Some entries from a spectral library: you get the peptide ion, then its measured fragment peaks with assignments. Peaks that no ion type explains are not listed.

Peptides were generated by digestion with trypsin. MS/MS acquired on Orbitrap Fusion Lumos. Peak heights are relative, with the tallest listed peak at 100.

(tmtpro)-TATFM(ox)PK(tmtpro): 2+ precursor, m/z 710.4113
(305.2140 4) <intact tag>
(378.2664 3) <a1>
(406.2618 10) <b1>
(449.3045 2) <a2>
(451.3196 9) <y1>
(459.2896 1) <b2-H2O>
(477.2986 8) <b2>
(548.3724 41) <y2>
(550.3530 2) <a3>
(560.3365 2) <b3-H2O>
(578.3472 11) <b3>
(631.4094 12) <y3-CH4SO>
(678.4119 100) <p-CH4SO^2>
(695.4071 4) <y3>
(697.4202 17) <a4>
(701.4087 1) <p-H2O^2>
(707.4039 5) <b4-H2O>
(725.4143 17) <b4>
(778.4777 6) <y4-CH4SO>
(808.4514 15) <b5-CH4SO>
(842.4761 2) <y4>
(872.4488 9) <b5>
(879.5240 5) <y5-CH4SO>
(943.5248 2) <y5>
(950.5596 5) <y6-CH4SO>
(1014.5609 2) <y6>
Certainty: confident, 99%

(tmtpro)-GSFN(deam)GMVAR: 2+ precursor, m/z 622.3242
(175.1184 21) <y1>
(229.1290 7) <y2-NH3>
(246.1553 4) <y2>
(288.1367 3) <int(GMV)>
(304.0945 2) <int(N(deam)GM)>
(305.2130 3) <intact tag>
(328.1973 4) <y3-NH3>
(345.2229 2) <y3>
(359.1753 1) <int(GMVA)>
(362.2353 2) <b1>
(421.2718 2) <a2>
(449.2676 5) <b2>
(516.2595 3) <y5-NH3>
(533.2846 100) <y5>
(568.3421 2) <a3>
(596.3352 4) <b3>
(648.3118 12) <y6>
(711.3624 16) <b4>
(768.3812 10) <b5>
(871.4270 4) <a6>
(882.4202 1) <y8>
(899.4240 11) <b6>
(998.4929 2) <b7>
Certainty: confident, 99%

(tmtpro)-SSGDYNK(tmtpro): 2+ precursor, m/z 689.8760
(305.2137 40) <intact tag>
(364.2523 5) <a1>
(392.2462 31) <b1>
(451.2837 4) <a2>
(451.3199 44) <y1>
(479.2779 16) <b2>
(536.3010 8) <b3>
(548.3357 5) <y2-NH3>
(565.3621 32) <y2>
(633.3136 4) <b4-H2O>
(651.3265 100) <b4>
(680.8751 14) <p-H2O^2>
(681.3654 6) <p-NH3^2>
(728.4257 71) <y3>
(786.3975 5) <a5>
(814.3900 27) <b5>
(843.4540 10) <y4>
(900.4742 23) <y5>
(928.4301 34) <b6>
(987.5048 35) <y6>
Certainty: confident, 99%

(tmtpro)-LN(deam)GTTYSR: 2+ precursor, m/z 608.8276
(245.1238 8) <y2-NH3>
(251.1011 1) <int(YS)>
(262.1510 3) <y2>
(305.2135 4) <intact tag>
(352.1521 1) <int(TYS)>
(390.3042 4) <a1>
(408.1872 6) <y3-NH3>
(418.2978 10) <b1>
(425.2135 3) <y3>
(509.2348 3) <y4-NH3>
(526.2607 3) <y4>
(533.3243 19) <b2>
(590.3453 3) <b3>
(599.8225 9) <p-H2O^2>
(666.3191 6) <y6-H2O>
(667.3065 3) <y6-NH3>
(684.3303 100) <y6>
(691.3928 8) <b4>
(764.4415 2) <a5>
(774.4308 8) <b5-H2O>
(781.3462 3) <y7-H2O>
(782.3315 5) <y7-NH3>
(792.4411 13) <b5>
(799.3569 21) <y7>
(927.5079 3) <a6>
(937.4930 3) <b6-H2O>
(955.5046 4) <b6>
Certainty: confident, 99%

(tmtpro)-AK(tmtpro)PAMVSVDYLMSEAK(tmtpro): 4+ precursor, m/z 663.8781
(136.0755 18) <Y immonium>
(217.0817 3) <int(SE)>
(288.1190 1) <int(SEA)>
(302.1347 4) <int(SVD)>
(305.2142 4) <intact tag>
(376.2501 4) <b1>
(404.7796 11) <b2^2>
(451.3192 29) <y1>
(488.8248 16) <b4^2>
(522.3560 40) <y2>
(554.3444 33) <b5^2>
(603.8785 31) <b6^2>
(638.3895 17) <b7-H2O^2>
(647.3945 18) <b7^2>
(651.3976 11) <y3>
(696.9294 7) <b8^2>
(720.4207 2) <y4-H2O>
(738.4308 19) <y4>
(754.4421 100) <b9^2>
(835.9733 26) <b10^2>
(869.4697 8) <y5>
(892.5132 5) <b11^2>
Certainty: confident, 99%